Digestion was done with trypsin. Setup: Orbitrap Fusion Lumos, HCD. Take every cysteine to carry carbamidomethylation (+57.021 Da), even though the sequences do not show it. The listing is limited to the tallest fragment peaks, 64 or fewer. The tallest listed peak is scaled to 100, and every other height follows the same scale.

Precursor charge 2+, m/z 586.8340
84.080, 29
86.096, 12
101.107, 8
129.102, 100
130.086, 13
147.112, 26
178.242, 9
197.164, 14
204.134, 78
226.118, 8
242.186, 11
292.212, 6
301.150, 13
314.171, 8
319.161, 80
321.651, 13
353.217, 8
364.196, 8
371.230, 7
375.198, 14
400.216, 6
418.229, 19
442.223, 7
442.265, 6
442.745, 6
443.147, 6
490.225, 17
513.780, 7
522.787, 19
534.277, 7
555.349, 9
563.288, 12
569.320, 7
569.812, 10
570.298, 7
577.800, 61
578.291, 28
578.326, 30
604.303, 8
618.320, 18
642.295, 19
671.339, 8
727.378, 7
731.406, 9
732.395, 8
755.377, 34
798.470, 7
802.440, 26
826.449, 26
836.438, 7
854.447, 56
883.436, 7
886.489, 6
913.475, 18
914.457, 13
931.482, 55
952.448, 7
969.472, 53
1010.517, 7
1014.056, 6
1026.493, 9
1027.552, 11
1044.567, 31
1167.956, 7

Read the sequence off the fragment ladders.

The precursor at m/z 586.8340 with charge 2+ has a neutral mass of 1171.653 Da.

Beginning at water plus a proton (19.018), read the y ions from the C-terminus:
y1 147.112: +128.094 = K
y3 375.198: +228.086 = a gap (could be M + P, or N + N, in either order)
y4 490.225: +115.027 = D
y5 618.320: +128.095 = K
y6 731.406: +113.086 = L/I
y7 802.440: +71.034 = A
y8 931.482: +129.042 = E
y9 1044.567: +113.085 = L/I
MH+ - last y ion: 128.09 = K

b ions, from the N-terminus, starting at a proton (1.007):
b2 242.186: +241.179 = a gap (could be K + L/I, in either order)
b3 371.230: +129.044 = E
b4 442.265: +71.035 = A
b5 555.349: +113.084 = L/I
b7 798.470: +243.121 = a gap (could be D + K, or R + S, in either order)
MH+ less water exceeds the last b ion by 356.18, corresponding to a gap of unknown composition

So far the sequence reads KLEALKD[228.086 Da]K, with masses in place of the unread parts. Each L may be isoleucine.

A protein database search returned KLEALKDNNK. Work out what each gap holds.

Gap 228.086 -> NN (228.086)
Whole peptide: calculated 1171.656 Da, measured 1171.653.

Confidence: 0.99
Peak identities:
K-NH3 immonium	84.08
L/I immonium	86.10
a1	101.11
y1-H2O	129.10
y1-NH3	130.09
y1	147.11
b2	242.19
y5-NH3++	301.15
internal LEA	314.17
b3-H2O	353.22
b3	371.23
y3	375.20
b4	442.27
y4	490.23
b9++	513.78
y9++	522.79
b5	555.35
precursor-NH3++	578.33
y5	618.32
y6	731.41
b7	798.47
y7	802.44
y8-H2O	913.48
y8-NH3	914.46
y8	931.48
y9	1044.57